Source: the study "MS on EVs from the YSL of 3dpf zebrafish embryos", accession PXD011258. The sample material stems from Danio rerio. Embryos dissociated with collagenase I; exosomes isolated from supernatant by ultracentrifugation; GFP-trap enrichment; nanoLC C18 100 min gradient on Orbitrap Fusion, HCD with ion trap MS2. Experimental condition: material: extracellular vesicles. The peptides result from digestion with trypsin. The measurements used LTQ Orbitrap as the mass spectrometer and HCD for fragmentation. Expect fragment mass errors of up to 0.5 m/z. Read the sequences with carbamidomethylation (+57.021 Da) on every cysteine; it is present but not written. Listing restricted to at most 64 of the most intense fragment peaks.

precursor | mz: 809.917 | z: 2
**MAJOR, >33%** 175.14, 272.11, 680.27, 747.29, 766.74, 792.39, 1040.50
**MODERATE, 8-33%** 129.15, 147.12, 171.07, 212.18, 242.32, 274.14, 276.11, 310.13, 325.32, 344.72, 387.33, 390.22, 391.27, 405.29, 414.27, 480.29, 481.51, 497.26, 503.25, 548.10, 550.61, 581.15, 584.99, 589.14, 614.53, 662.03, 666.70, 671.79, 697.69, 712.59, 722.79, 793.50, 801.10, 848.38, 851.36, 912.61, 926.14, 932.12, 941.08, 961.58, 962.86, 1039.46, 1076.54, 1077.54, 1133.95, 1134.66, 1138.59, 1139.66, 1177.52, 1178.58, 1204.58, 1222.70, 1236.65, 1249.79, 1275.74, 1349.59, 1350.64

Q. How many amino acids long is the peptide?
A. 16 amino acid residues.

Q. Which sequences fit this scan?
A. VAVTATDITASTTDPR
Probability: 99%

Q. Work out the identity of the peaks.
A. {"y2": 272.11, "y1": 175.14, "y7": 747.29, "y10": 1076.54, "y11": 1177.52, "y5 or y11^2": 589.14, "y8": 848.38, "precursor-H2O^2": 801.10, "b2": 171.07, "y9": 961.58, "y11 13C": 1178.58, "a5": 414.27, "a13": 1204.58, "y13": 1349.59, "y10 13C": 1077.54, "y13 13C": 1350.64}

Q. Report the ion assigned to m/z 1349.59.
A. It is y13 at m/z 1349.59: the last 13 residues (TATDITASTTDPR), charge 1+.

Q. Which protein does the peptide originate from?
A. Suppressor of tumorigenicity 14 protein homolog (st14, H9GXL1), residues 183 to 198.

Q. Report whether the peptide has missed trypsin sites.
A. Missed cleavages: none.

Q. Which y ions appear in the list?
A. y1, y2, y7, y8, y9, y10, y11 and y13.